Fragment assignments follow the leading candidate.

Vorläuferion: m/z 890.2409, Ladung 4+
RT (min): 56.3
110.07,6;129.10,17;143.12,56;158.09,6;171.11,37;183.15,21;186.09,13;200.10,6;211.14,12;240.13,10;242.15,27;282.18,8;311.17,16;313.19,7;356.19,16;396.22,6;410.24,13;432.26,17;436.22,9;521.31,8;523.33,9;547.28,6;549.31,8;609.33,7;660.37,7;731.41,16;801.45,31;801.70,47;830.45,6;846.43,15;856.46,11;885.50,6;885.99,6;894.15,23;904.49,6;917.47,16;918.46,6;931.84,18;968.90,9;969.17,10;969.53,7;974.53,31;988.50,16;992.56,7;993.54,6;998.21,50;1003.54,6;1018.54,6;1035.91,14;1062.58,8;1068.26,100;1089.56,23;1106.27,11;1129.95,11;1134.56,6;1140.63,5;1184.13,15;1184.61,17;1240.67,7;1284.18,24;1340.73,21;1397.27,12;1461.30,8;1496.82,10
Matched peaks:
  1068.26 y30+++
  143.12 a2
  998.21 y28+++
  171.11 b2
  974.53 y27+++
  242.15 b3
  1284.18 y24++
  894.15 y25+++
  1089.56 y11
  183.15 PI-CO internal
  1340.73 y25++
  931.84 y26+++
  432.26 y4
  731.41 y7
  356.19 b4
  988.50 y10
  917.47 y9
  1184.13 y22++
  846.43 y8
  1035.91 y29+++
  410.24 PIAQ internal
  186.09 AN internal
  211.14 PI internal
  1397.27 y26++
  856.46 y24+++
  1106.27 y31+++
  1129.95 y32+++
  1496.82 y28++
  523.33 PIAQI internal
  436.22 b5-NH3
  282.18 PIA internal
  549.31 b6-NH3
  1461.30 y27++
  1240.67 y23++
  609.33 y12++
  313.19 IAQ internal
  660.37 y6
  158.09 y1-NH3
  396.22 IANP internal
  885.99 parent-NH3++++
  200.10 AQ internal
  547.28 y5
  1018.54 y19++
  1140.63 y21++
Likeliest peptide: GIANPIAQILSLSMLLRYSLGEKTAADAIDSAVR
Assignment confidence: near certain
PTMs: none; Molecular formula: C156H265N43O49S; Precursor error: +1.6 ppm; Matched intensity: 76%; Backbone bonds with an ion: 22 of 33; From protein: 3-isopropylmalate dehydrogenase (leuB, B2UQ84); Protein positions: 301-334; Precursor neutral mass: 3556.934 Da

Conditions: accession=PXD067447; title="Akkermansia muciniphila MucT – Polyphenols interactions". organism=Akkermansia muciniphila ATCC BAA-835. The sample: strain: MucT (ATCC BAA-835); material: cells; medium: basal medium; treatment: vehicle control; time: 21 h. The digest was prepared with trypsin. The instrument was Orbitrap Exploris 480, and the fragmentation method was HCD.